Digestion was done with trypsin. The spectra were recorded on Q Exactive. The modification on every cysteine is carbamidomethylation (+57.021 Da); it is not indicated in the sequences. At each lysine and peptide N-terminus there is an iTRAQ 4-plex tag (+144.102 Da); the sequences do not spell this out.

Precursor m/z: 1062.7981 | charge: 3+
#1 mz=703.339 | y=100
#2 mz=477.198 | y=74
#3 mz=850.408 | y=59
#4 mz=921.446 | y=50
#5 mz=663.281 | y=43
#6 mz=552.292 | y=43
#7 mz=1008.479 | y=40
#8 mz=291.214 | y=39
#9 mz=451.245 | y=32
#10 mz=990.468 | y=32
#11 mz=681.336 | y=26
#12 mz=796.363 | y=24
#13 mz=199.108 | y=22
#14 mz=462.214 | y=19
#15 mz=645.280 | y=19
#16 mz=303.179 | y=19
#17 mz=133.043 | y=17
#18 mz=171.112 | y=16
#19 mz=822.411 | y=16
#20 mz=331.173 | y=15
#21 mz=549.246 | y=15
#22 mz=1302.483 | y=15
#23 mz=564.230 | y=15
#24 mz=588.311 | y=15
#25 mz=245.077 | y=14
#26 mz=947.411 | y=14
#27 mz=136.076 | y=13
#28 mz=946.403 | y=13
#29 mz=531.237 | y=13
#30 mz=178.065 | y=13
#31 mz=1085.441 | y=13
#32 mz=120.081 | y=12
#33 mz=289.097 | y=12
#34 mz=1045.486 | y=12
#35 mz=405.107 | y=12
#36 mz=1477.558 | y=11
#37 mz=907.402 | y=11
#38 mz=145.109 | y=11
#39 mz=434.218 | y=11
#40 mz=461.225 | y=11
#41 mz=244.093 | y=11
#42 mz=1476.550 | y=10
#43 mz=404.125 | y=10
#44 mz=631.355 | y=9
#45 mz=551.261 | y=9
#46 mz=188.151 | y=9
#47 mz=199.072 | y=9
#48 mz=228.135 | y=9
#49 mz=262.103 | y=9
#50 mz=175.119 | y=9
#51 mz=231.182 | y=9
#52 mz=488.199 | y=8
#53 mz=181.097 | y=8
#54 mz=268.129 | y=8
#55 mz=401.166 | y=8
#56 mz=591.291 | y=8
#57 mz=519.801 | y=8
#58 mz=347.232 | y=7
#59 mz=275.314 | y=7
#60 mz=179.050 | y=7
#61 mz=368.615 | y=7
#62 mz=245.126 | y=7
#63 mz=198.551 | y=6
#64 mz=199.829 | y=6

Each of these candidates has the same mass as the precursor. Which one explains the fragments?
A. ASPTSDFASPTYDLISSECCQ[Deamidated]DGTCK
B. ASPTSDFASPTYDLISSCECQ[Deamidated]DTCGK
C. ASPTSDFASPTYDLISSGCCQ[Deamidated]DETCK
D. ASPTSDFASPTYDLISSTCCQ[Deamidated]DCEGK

C
Matched b and y fragment ions: 11 for A, 9 for B, 14 for C and 9 for D.

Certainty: near certain
Peak labels: b6 at 703.339 | int. PTYD at 477.198 | b7 at 850.408 | b8 at 921.446 | y3 at 552.292 | b9 at 1008.479 | y1 at 291.214 | y2 at 451.245 | b9-H2O at 990.468 | y4 at 681.336 | y5 at 796.363 | int. PT at 199.108 | b2 at 303.179 | imm C(cam) at 133.043 | int. PT-CO at 171.112 | a7 at 822.411 | y9 at 1302.483 | b5 at 588.311 | int. Q[Deamidated]D at 245.077 | imm Y at 136.076 | y7 at 1085.441 | imm F at 120.081 | int. CQ[Deamidated]D at 405.107 | y11 iso1 at 1477.558 | y6-H2O at 907.402 | cleaved tag at 145.109 | y2-NH3 at 434.218 | y11 at 1476.550 | a1 at 188.151 | int. PT-H2O at 181.097 | int. PTSD at 401.166